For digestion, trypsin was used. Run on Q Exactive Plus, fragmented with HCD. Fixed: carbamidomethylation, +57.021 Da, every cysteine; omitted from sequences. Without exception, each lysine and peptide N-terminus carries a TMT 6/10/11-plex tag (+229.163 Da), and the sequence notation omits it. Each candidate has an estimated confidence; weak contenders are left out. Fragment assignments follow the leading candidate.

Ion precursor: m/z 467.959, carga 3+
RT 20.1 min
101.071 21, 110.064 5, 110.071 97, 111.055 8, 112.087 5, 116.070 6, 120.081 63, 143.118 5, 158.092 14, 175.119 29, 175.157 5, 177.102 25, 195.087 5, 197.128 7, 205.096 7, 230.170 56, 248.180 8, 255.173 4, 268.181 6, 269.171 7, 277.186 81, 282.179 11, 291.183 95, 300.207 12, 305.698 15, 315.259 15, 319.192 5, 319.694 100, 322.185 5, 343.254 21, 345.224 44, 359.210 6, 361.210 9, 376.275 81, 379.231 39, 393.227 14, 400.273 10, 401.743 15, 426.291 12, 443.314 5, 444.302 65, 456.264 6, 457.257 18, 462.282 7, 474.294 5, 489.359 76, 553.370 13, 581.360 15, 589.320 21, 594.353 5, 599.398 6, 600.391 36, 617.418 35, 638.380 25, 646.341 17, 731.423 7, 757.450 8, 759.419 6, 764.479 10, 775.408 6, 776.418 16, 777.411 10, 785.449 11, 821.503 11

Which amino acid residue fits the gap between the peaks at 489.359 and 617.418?
The gap is 128.059, which matches glutamine (Q), residue mass 128.059.

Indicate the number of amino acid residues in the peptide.
The peptide is 8 residues long.

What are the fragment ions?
[(376.275, "y1 +K"), (489.359, "y2 +L"), (617.418, "y3 +Q"), (764.479, "y4 +F"), (821.503, "y5 +G"), (343.254, "b1 +I"), (444.302, "b2 +T"), (581.360, "b3 +H"), (291.183, "b3++"), (638.380, "b4 +G"), (319.694, "b4++"), (785.449, "b5 +F"), (393.227, "b5++"), (457.257, "b6++ +Q"), (600.391, "y3-NH3"), (426.291, "b2-H2O"), (282.179, "b3-H2O++"), (315.259, "a1"), (553.370, "a3"), (757.450, "a5"), (462.282, "prec-NH3+++"), (177.102, "internal-GF-CO"), (195.087, "internal-HG"), (205.096, "internal-GF"), (101.071, "immonium Q"), (110.071, "immonium H"), (120.081, "immonium F"), (230.170, "tag ion")]

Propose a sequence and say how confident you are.
ITHGFQLK
Conf.: confident

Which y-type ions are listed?
y1, y2, y3, y4 and y5.

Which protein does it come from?
poly(A)-specific ribonuclease (CNOT6L, E1C5L3), residues 512 to 519.

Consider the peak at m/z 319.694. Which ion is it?
The ion at m/z 319.694 is b4++, corresponding to the first 4 residues (ITHG), charge 2+.